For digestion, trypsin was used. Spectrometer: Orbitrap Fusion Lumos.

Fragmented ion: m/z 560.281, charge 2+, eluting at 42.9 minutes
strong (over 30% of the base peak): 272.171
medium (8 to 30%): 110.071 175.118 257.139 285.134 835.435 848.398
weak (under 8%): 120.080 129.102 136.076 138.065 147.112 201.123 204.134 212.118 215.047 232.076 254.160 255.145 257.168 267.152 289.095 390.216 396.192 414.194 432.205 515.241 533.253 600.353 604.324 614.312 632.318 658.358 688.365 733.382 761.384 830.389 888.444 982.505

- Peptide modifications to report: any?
  No.

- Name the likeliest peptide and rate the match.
  HFFTVTDPR
Certainty: almost certain, 99%
Competing matches: none found

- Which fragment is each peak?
  110.071 -> immonium H; 120.080 -> immonium F; 175.118 -> y1; 201.123 -> TV internal; 254.160 -> y2-H2O; 255.145 -> y2-NH3; 257.139 -> a2; 272.171 -> y2; 285.134 -> b2; 396.192 -> FFT internal; 414.194 -> b3-H2O; 432.205 -> b3; 515.241 -> b4-H2O; 533.253 -> b4; 604.324 -> a5; 614.312 -> b5-H2O; 632.318 -> b5; 688.365 -> y6; 830.389 -> b7-H2O; 835.435 -> y7; 848.398 -> b7; 982.505 -> y8